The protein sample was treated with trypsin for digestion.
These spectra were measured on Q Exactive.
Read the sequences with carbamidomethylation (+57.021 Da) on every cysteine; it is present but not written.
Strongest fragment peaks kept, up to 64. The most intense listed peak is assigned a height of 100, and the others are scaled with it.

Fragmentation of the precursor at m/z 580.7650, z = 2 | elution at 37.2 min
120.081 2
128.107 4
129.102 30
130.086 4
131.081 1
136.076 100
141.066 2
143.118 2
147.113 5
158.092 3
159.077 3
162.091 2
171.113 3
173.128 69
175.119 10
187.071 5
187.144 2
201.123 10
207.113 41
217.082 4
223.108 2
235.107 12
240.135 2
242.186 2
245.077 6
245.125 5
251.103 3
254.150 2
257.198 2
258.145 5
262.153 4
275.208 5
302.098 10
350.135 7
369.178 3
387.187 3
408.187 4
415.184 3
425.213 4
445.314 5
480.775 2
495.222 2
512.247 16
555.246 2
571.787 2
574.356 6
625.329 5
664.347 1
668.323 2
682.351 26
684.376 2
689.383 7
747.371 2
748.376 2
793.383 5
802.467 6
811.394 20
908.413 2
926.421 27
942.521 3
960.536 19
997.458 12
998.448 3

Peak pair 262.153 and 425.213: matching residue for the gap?
A residue mass of 163.063, that of tyrosine (Y), matches the observed gap of 163.060.

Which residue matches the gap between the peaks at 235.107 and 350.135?
For a gap of 115.028, the match is aspartate (D), with residue mass 115.027.

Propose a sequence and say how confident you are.
- YADEGLSYSR | 99%

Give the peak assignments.
136.076 immonium Y | 173.128 LS-28 internal | 207.113 a(2) | 926.421 y(8) | 682.351 y(6) | 811.394 y(7) | 512.247 y(4) | 997.458 y(9) | 235.107 b(2) | 302.098 DEG internal | 201.123 LS internal | 175.119 y(1) | 350.135 b(3) | 245.077 DE internal | 793.383 y(7)-18 | 245.125 y(2)-17 | 625.329 y(5) | 187.071 AD internal | 258.145 GLS internal | 425.213 y(3) | 262.153 y(2) | 408.187 y(3)-17 | 217.082 DE-28 internal | 158.092 y(1)-17 | 159.077 AD-28 internal | 415.184 DEGL internal | 387.187 EGLS internal | 171.113 GL internal | 251.103 SY internal | 223.108 SY-28 internal | 908.413 y(8)-18 | 495.222 y(4)-17 | 143.118 GL-28 internal | 240.135 GLS-18 internal | 664.347 y(6)-18

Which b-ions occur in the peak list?
b2 and b3.